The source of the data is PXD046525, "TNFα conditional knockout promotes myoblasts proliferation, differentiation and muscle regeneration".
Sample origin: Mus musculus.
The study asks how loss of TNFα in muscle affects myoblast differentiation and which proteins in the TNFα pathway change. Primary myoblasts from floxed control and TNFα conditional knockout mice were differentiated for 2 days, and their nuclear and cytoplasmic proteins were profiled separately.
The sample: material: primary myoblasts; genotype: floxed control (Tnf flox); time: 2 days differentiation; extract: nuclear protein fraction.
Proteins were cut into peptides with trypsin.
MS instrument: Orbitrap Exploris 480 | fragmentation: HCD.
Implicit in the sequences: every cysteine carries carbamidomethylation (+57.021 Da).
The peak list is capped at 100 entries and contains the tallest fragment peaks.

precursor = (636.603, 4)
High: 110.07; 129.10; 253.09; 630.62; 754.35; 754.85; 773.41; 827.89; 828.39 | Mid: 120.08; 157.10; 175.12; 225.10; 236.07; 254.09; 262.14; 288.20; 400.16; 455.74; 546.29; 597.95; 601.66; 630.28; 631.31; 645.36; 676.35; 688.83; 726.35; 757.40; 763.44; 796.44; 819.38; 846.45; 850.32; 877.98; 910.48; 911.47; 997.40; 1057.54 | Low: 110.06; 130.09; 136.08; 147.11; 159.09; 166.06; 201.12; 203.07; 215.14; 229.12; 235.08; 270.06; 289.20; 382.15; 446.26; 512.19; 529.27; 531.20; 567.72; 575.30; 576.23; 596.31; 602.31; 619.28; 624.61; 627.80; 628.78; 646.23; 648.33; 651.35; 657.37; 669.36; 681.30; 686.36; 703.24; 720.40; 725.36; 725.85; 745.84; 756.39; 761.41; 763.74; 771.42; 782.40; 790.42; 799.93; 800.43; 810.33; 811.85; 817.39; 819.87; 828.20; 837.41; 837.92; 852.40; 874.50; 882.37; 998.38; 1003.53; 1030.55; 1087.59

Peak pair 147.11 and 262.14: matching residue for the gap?
The residue mass of aspartate (D) is 115.03, which matches the gap of 115.03.

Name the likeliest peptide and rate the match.
- GVVEVTHDLQKHLAGLGLTEAIDK | 0.99

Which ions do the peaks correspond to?
110.07: H immonium | 129.10: a2 | 130.09: y1-NH3 | 147.11: y1 | 157.10: b2 | 262.14: y2 | 446.26: y4 | 575.30: y5 | 676.35: y6 | 720.40: y20(3+) | 761.41: b22(3+) | 771.42: y7-H2O | 796.44: y22(3+) | 837.41: b8 | 846.45: y8 | 877.98: b17(2+) | 1030.55: y19(2+) | 1087.59: y11
Looks chimeric with: DHFMDGFFHQVEEIR/3 at m/z 636.29, with 175.12: y1 | 253.09: b2 | 288.20: y2 | 400.16: b3 | 531.20: b4 | 645.36: y5 | 646.23: b5 | 773.41: y6 | 850.32: b7 | 910.48: y7 | 1057.54: y8